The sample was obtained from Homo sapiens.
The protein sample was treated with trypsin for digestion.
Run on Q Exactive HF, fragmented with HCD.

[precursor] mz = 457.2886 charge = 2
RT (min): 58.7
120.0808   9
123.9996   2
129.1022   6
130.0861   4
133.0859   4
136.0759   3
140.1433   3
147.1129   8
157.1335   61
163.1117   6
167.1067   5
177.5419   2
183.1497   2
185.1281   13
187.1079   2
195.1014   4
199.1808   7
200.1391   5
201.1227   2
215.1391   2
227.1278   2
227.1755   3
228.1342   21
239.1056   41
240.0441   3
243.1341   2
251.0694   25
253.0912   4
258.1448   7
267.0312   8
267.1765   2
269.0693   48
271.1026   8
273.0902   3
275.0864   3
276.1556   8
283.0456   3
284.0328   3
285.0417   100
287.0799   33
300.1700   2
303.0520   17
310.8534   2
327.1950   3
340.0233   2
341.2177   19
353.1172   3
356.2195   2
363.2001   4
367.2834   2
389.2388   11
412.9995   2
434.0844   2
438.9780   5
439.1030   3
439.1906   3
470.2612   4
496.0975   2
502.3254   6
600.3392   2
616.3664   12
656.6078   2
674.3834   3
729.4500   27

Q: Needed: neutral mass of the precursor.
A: 912.563 Da. Working: subtract the proton mass 1.00728 from the m/z, then multiply by 2.

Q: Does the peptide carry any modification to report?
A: No reportable modification.

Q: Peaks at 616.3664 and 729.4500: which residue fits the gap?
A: With a residue mass of 113.0841, leucine or isoleucine (L/I) matches the gap of 113.0836.

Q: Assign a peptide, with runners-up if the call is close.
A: AILNILEK, near certain

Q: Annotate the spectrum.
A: {"y1": 147.11, "y2": 276.16, "y3": 389.24, "y4": 502.33, "y5": 616.37, "y6": 729.45, "b2": 185.13, "y1-18": 129.10, "y1-17": 130.09, "y2-18": 258.14, "y5-17(2+)": 300.17, "y6-18(2+)": 356.22, "a2": 157.13, "internal ILN": 341.22, "internal NILE": 470.26}